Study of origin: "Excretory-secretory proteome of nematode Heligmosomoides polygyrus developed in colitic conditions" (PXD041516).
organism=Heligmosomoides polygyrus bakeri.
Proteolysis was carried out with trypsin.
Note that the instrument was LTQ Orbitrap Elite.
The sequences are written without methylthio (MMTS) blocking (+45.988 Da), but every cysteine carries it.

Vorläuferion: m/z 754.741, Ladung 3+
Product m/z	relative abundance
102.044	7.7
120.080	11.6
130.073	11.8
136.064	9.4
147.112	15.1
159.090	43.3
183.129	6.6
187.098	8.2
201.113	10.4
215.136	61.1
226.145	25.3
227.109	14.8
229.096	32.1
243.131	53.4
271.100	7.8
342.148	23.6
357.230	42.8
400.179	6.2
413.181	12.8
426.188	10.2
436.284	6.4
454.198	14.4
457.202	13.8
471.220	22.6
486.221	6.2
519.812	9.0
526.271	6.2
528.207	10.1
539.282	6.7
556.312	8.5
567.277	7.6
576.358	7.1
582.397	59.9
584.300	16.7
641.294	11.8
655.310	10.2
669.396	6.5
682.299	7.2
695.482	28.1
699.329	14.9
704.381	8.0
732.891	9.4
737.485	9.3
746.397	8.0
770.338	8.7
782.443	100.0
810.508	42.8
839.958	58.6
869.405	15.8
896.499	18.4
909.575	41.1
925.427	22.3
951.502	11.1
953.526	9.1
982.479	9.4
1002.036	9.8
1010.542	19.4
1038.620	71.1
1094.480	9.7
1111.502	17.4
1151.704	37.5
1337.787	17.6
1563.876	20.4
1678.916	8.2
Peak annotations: {"147.11": "y1+", "582.40": "y5+", "695.48": "y6+", "810.51": "y7+", "909.58": "y8+", "1038.62": "y9+", "519.81": "y9++", "1151.70": "y10+", "576.36": "y10++", "1337.79": "y11+", "669.40": "y11++", "1563.88": "y13+", "782.44": "y13++", "1678.92": "y14+", "839.96": "y14++", "896.50": "y15++", "953.53": "y16++", "1010.54": "y17++", "243.13": "b2+", "471.22": "b4+", "584.30": "b5+", "699.33": "b6+", "925.43": "b8+", "1111.50": "b9+", "1002.04": "y17-NH3++", "454.20": "b4-NH3+", "567.28": "b5-NH3+", "682.30": "b6-NH3+", "1094.48": "b9-NH3+", "215.14": "a2+", "556.31": "a5+", "413.18": "internal PEW", "457.20": "internal NNID", "528.21": "internal DPEW", "655.31": "internal PEWLE", "159.09": "imm W"}
Proposed sequence: LENNIDPEWLEVDIPKPIK
Reliability: almost certain
Elemental formula: C104H164N24O32 | Theoretical neutral mass: 2261.1943 Da | Bond coverage: 13 of 18 | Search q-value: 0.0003 | Order taken from the database: L1-E2, P7-E8, P15-I18